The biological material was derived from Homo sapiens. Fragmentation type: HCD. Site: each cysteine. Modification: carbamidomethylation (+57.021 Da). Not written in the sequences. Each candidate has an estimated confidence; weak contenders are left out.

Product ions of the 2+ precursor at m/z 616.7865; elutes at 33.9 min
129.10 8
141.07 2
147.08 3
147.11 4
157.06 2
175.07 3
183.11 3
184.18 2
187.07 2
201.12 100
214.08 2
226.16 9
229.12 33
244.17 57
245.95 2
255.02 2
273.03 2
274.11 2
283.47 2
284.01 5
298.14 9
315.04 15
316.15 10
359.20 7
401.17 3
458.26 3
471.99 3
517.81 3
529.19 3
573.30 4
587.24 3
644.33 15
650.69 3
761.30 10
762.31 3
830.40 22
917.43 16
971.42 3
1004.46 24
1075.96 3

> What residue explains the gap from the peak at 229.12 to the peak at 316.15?
The spacing comes out at 87.03. That corresponds to serine (S), residue mass 87.03.

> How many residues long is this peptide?
It contains 12 residues.

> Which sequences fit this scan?
1. DLSSGEADVDPK (0.99)

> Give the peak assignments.
y_1-H2O at 129.10, int. SS-CO at 147.08, y_1 at 147.11, int. SS-H2O at 157.06, int. SS at 175.07, int. GE at 187.07, a_2 at 201.12, y_2-H2O at 226.16, b_2 at 229.12, y_2 at 244.17, int. SGE at 274.11, b_3-H2O at 298.14, b_3 at 316.15, y_3 at 359.20, int. ADVD at 401.17, y_4 at 458.26, y_5 at 573.30, y_6 at 644.33, y_8 at 830.40, y_9 at 917.43, y_10 at 1004.46